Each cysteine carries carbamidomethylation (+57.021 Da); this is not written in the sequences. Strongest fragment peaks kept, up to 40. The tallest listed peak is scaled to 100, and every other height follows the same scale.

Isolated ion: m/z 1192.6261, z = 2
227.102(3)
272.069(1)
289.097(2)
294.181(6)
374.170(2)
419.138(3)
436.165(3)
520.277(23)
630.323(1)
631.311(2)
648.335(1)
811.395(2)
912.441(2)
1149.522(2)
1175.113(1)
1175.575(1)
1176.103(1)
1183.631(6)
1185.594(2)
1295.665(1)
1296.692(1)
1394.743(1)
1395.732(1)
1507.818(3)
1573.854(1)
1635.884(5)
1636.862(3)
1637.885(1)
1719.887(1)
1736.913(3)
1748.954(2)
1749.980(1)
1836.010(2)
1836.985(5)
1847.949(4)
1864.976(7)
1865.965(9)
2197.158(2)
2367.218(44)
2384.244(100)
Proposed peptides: {"QCFLSLGALVNRITYQPEFK": "99%"}
Formula: C109H170N28O30S; Calculated monoisotopic mass: 2383.2358 Da; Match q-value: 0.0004; Protein match: Vitellogenin (NEMVEDRAFT_v1g205229, A7S177); Measured neutral mass: 2383.238 Da
Peak identities:
| m/z | ion |
|---|---|
| 294.181 | y2+ |
| 520.277 | y4+ |
| 648.335 | y5+ |
| 811.395 | y6+ |
| 912.441 | y7+ |
| 1295.665 | y10+ |
| 1394.743 | y11+ |
| 1507.818 | y12+ |
| 1635.884 | y14+ |
| 1748.954 | y15+ |
| 1836.010 | y16+ |
| 289.097 | b2+ |
| 436.165 | b3+ |
| 1573.854 | b14+ |
| 1736.913 | b15+ |
| 1864.976 | b16+ |
| 630.323 | y5-H2O+ |
| 631.311 | y5-NH3+ |
| 272.069 | b2-NH3+ |
| 419.138 | b3-NH3+ |
| 1185.594 | b11-H2O+ |
| 1719.887 | b15-NH3+ |
| 1847.949 | b16-NH3+ |
| 1836.985 | a16+ |
| 1183.631 | parent-H2O++ |
| 2384.244 | parent+ |
| 374.170 | internal-PEF |
| 1865.965 | b16+ isotope |

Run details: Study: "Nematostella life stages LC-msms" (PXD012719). In terms of species, the sample is from Nematostella vectensis. Protease used: trypsin. The experiment used Q Exactive as its mass spectrometer. The peak lists were processed by MaxQuant, which moves fragments of known charge to their 1+ m/z.